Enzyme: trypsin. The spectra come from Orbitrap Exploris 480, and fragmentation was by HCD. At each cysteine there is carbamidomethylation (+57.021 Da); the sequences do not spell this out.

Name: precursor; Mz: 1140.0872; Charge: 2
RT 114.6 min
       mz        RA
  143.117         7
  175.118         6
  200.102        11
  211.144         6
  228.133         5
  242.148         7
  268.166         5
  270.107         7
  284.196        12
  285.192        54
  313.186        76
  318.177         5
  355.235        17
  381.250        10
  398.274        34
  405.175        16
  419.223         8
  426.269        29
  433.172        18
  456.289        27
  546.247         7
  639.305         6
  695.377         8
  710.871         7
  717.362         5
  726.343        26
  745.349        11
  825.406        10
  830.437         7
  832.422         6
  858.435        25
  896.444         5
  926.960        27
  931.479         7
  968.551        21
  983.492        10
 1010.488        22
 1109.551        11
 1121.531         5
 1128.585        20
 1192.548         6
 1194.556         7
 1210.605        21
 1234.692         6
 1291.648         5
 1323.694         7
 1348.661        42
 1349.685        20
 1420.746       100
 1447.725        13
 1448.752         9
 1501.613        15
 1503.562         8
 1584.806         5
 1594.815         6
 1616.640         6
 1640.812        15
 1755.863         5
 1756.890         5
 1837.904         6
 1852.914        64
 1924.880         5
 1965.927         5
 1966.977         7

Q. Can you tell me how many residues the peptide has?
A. 22 residues.

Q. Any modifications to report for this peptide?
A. Negative.

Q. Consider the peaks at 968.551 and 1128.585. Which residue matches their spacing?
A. Between the peaks lies a gap of 160.034, matching cysteine (C) with carbamidomethylation, for which the residue mass is 160.031.

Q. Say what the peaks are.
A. {"143.117": "a2+", "175.118": "y1+", "284.196": "b3+", "355.235": "b4+", "456.289": "y4+", "832.422": "b9+", "931.479": "b10+", "968.551": "y9+", "1128.585": "y10+", "1291.648": "y11+", "1348.661": "y12+", "1447.725": "y13+", "1594.815": "y14+", "1837.904": "y17+"}

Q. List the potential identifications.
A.
1) GLLASGGEFVGYCPQTSVPALR (0.90)
Further peaks fit a co-eluting peptide: AAGILPDGYPITVNAVSGYTGGGK [z=2] - b3+ 200.102, b4+ 313.186, y4+ 318.177, y5+ 419.223, b5+ 426.269, y7+ 639.305, y8+ 726.343, y9+ 825.406, b9+ 858.435, y10+ 896.444, y11+ 1010.488, y12+ 1109.551, y13+ 1210.605, y14+ 1323.694, y15+ 1420.746, y18+ 1755.863, y19+ 1852.914